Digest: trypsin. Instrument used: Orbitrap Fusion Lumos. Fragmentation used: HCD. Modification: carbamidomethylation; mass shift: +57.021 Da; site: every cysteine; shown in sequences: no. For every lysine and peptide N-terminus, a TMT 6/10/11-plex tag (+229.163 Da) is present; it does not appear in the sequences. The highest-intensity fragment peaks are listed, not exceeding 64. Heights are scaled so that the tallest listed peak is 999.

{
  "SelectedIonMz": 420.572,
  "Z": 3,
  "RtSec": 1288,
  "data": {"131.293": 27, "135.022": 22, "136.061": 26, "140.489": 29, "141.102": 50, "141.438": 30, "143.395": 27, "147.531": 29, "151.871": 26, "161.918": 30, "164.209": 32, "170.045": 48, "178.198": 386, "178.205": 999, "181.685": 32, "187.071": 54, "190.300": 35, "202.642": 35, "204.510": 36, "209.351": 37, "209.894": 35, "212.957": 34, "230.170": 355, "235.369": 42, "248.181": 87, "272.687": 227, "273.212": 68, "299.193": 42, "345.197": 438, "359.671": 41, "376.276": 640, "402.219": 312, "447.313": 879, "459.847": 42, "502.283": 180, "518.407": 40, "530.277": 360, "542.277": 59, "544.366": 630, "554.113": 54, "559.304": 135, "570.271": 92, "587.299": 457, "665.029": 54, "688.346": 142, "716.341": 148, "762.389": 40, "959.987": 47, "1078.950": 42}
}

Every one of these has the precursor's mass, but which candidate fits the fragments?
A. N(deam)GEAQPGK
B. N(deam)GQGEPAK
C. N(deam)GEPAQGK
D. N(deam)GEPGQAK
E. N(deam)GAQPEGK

B, namely N(deam)GQGEPAK. Match counts for b and y ions: 3 for A, 9 for B, 3 for C, 4 for D and 3 for E.

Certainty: high, 99%
Explained peaks: 187.071 (internal GE), 230.170 (cleaved tag), 272.687 (y3++), 345.197 (b1), 376.276 (y1), 402.219 (b2), 447.313 (y2), 502.283 (a3), 530.277 (b3), 544.366 (y3), 559.304 (a4), 570.271 (b4-NH3), 587.299 (b4), 688.346 (a5), 716.341 (b5)